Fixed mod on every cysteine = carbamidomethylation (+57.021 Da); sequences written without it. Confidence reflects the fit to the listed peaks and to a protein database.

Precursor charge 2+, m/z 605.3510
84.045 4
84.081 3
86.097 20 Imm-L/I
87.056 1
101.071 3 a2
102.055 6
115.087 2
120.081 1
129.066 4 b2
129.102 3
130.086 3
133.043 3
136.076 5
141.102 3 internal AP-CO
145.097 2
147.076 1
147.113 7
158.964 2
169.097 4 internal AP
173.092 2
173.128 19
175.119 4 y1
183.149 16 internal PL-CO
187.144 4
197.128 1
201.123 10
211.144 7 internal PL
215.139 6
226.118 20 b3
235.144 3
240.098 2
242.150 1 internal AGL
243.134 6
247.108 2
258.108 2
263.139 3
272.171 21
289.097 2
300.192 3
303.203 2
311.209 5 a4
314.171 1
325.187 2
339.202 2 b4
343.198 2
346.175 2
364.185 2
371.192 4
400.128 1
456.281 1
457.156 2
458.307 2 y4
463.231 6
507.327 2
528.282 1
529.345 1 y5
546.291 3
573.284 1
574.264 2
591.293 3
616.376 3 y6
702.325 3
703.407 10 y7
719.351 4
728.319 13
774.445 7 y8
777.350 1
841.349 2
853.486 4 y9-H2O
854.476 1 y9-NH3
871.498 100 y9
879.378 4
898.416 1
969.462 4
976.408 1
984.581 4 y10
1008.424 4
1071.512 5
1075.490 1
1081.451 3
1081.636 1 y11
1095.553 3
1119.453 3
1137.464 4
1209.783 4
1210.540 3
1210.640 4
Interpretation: GAPLPASSAGLLR
Est. probability: 99%
PTMs: none
Monoisotopic mass: 1208.6877 Da
Precursor error: -0.2 ppm
Explained intensity: 48%
Cleavages seen: 9 of 12
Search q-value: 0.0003
Residues whose order the peaks leave open: G1-A2, G10-L12

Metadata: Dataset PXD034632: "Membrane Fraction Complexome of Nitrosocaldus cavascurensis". Organism of origin: Candidatus Nitrosocaldus cavascurensis. Sample details: material: cell membrane fraction; medium: freshwater medium with 1 mM ammonium chloride and 1 mM pyruvate; setting: bioreactor batch culture at 68 °C, pH 7.0; extract: n-dodecyl-beta-D-maltoside solubilized membrane proteins, blue-native PAGE gel bands. Proteins were digested with trypsin. Acquisition instrument: Q Exactive HF. Note that fragments of known charge are reported as if singly charged.